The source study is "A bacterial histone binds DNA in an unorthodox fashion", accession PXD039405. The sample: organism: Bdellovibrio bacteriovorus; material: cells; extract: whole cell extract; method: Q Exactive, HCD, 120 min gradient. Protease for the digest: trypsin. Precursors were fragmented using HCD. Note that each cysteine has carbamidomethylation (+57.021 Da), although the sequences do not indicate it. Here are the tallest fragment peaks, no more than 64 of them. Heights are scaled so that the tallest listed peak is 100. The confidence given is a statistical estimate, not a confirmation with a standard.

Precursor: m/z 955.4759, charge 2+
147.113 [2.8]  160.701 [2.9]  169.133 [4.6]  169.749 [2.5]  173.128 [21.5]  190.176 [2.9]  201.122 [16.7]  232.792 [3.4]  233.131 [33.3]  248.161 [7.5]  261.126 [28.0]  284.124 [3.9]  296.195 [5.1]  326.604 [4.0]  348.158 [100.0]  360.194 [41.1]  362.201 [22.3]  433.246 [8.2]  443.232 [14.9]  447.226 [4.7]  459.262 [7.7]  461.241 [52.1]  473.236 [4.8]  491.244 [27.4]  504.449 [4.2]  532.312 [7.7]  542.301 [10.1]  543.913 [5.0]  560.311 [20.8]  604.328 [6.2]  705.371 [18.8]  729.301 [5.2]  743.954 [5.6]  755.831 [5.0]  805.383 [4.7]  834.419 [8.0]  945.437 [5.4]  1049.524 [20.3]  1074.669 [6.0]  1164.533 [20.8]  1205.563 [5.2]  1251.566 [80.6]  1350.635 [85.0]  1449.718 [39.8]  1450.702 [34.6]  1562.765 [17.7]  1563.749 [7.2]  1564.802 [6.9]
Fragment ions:
* 147.113 = y1+
* 248.161 = y2+
* 362.201 = y3+
* 491.244 = y4+
* 604.328 = y5+
* 705.371 = y6+
* 834.419 = y7+
* 1164.533 = y10+
* 1251.566 = y11+
* 1350.635 = y12+
* 1449.718 = y13+
* 201.122 = b2+
* 348.158 = b3+
* 461.241 = b4+
* 560.311 = b5+
* 1205.563 = b11+
* 473.236 = y4-H2O+
* 443.232 = b4-H2O+
* 542.301 = b5-H2O+
* 173.128 = a2+
* 433.246 = a4+
* 532.312 = a5+
* 233.131 = int M(ox)I-CO
* 261.126 = int M(ox)I
* 360.194 = int VM(ox)I
* 459.262 = int VM(ox)IV
Hits: {"TVM(ox)IVVSDSQETIENTK": 0.99}
Calculated mass: 1908.9350 Da | Matched intensity: 81% | Source protein: DNA binding HTH domain-containing protein (B9G79_12555, A0A1Z3NA56)